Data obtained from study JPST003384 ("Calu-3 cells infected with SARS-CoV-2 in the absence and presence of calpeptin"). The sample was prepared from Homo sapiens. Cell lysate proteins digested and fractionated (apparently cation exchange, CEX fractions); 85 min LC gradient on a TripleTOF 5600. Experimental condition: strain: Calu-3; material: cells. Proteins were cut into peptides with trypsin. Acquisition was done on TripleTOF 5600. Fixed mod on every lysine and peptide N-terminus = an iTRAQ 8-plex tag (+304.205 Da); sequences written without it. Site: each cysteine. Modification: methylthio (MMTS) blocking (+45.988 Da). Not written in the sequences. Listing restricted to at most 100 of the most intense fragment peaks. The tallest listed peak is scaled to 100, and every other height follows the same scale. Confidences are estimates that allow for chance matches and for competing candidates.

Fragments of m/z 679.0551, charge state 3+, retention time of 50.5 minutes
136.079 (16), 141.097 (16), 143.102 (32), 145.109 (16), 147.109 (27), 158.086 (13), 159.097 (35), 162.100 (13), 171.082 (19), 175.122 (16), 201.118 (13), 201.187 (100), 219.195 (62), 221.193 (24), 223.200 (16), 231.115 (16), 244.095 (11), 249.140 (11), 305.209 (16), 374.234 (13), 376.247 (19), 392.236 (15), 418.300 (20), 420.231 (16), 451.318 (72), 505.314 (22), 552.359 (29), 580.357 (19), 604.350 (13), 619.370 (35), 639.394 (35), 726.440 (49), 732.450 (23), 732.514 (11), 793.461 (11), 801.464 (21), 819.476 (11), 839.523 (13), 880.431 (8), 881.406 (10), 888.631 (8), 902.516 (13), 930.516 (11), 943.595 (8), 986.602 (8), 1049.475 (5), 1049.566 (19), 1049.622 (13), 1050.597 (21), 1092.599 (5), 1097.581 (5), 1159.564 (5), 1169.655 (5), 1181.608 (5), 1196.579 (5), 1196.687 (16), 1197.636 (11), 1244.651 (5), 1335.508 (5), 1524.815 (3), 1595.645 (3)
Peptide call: SLNLSTEFISSTK, probability 99%
PTMs: only the fixed ones
Calculated mass: 2034.1458 Da
Precursor mass error: -1.2 ppm
Intensity explained: 31%
From protein: Serpin B5 (SERPINB5, P36952)
Residues: 97-109
Precursor neutral mass: 2034.143 Da
Stretches of unproven order: S1-N3, T6-E7
Ion assignments: y(1) at 451.318, y(4) at 726.440, b(3) at 619.370, y(3) at 639.394, y(2) at 552.359, b(4) at 732.450, b(5)-H2O at 801.464, b(7) at 1049.566, intact tag at 305.209, y(5) at 839.523, b(6)-H2O at 902.516, b(5) at 819.476, y(6) at 986.602